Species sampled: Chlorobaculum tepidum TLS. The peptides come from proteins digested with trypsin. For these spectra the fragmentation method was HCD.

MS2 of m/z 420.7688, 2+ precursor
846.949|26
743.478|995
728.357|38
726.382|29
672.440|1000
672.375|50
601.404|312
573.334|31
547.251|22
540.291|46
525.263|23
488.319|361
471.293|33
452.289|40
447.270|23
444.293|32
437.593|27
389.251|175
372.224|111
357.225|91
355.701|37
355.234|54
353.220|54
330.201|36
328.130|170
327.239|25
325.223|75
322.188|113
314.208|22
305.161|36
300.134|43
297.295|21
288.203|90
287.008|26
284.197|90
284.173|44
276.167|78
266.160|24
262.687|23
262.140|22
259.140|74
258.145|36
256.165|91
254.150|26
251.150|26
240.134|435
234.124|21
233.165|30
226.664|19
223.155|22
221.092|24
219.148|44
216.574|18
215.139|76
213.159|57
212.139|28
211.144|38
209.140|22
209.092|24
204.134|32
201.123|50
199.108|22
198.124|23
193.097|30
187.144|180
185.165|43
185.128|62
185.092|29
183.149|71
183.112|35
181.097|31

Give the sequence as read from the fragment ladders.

With m/z 420.7688 and charge 2+, the precursor has a neutral mass of 839.523 Da.

From a start of water plus a proton (19.018), the y ions read from the C-terminal end:
y2 276.167: +257.149 = a gap (could be E + K, or R + T, in either order)
y3 389.251: +113.084 = L/I
y4 488.319: +99.068 = V
y5 601.404: +113.085 = L/I
y6 672.440: +71.036 = A
y7 743.478: +71.038 = A
The whole peptide (MH+) lies 97.05 above the last y ion, matching P

b ladder, read from the N-terminal end, beginning with a proton (1.007):
b? 240.134: +239.127 = a gap, left open
b? 353.220: +113.086 = L/I
b? 452.289: +99.069 = V
Last b ion to whole peptide (MH+, less water): 370.23 = a gap, left open

These singly charged ions give only part of the sequence: PAALVL(257.149 Da). L is written for L/I.

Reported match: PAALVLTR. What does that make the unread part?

Gap 257.149 -> TR (257.149)
The peptide's calculated mass is 839.523 Da.

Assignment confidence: 99%
What each peak is:
185.128 → internal-AL
185.165 → internal-LV-CO
187.144 → internal-LT-CO
212.139 → a3
213.159 → internal-LV
215.139 → internal-LT
240.134 → b3
256.165 → internal-AAL
259.140 → y2-NH3
276.167 → y2
284.197 → internal-ALV
314.208 → internal-VLT
325.223 → a4
353.220 → b4
355.234 → internal-AALV
372.224 → y3-NH3
389.251 → y3
452.289 → b5
471.293 → y4-NH3
488.319 → y4
601.404 → y5
672.440 → y6
743.478 → y7